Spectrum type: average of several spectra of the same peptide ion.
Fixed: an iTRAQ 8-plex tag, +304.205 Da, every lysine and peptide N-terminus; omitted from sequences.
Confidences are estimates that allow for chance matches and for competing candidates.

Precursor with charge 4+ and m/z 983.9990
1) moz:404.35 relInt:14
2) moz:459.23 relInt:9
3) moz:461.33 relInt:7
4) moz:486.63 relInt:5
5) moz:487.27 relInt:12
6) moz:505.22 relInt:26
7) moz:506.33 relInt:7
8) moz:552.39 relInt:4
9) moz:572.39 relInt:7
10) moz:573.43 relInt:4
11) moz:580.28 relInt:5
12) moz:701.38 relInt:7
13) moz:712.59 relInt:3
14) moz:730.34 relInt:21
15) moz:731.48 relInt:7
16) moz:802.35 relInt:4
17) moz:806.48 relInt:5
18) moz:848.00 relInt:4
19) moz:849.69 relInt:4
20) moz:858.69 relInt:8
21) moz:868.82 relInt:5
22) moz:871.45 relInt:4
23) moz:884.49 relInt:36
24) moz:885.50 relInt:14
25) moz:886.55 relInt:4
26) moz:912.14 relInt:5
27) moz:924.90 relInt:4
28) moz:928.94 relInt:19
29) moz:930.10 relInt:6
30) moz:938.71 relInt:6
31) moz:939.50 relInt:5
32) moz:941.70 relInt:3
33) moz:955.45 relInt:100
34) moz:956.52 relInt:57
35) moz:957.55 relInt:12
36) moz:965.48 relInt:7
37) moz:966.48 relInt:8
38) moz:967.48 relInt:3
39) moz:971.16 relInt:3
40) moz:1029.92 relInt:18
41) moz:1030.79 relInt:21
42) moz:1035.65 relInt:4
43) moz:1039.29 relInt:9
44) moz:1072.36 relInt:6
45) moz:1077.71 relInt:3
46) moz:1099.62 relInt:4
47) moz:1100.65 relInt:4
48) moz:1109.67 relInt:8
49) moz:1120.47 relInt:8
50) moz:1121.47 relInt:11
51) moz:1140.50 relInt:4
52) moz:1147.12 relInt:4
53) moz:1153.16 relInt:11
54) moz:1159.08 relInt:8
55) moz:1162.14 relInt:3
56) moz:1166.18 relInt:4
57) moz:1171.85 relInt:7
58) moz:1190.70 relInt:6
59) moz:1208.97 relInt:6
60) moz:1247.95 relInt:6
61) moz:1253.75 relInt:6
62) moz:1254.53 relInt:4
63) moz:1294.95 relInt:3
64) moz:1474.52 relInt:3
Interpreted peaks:
459.23	y4
572.39	y5 +I
701.38	y6 +E
871.45	y8 +GL
928.94	y17++
1109.67	y20++ +M(ox)TI
1166.18	y21++ +I
806.48	b5
1039.29	b16++
1029.92	b16-H2O++
Interpretation: QSQSAPLTVEEQIM(ox)TIYTGTN(deam)GYLDGLEIGQVR - 85%
Mods: oxidation on M14 and deamidation on N21 | Molecular formula: C163[13C]7H274N43[15N]O60S | Calculated mass: 3931.9668 Da | Cleavages seen: 8 of 32 | Source protein: ATP synthase subunit alpha, chloroplastic (atpA, P56757) | Organism: Arabidopsis thaliana | Residues the ladder does not order: Q1-A5, P6-Q12, M14-I16, Y17-D25, G26-L27, G30-R33

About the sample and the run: Species: Arabidopsis thaliana. Fragmented using CID. Fragments were measured at unit resolution, so match them within 0.5 m/z.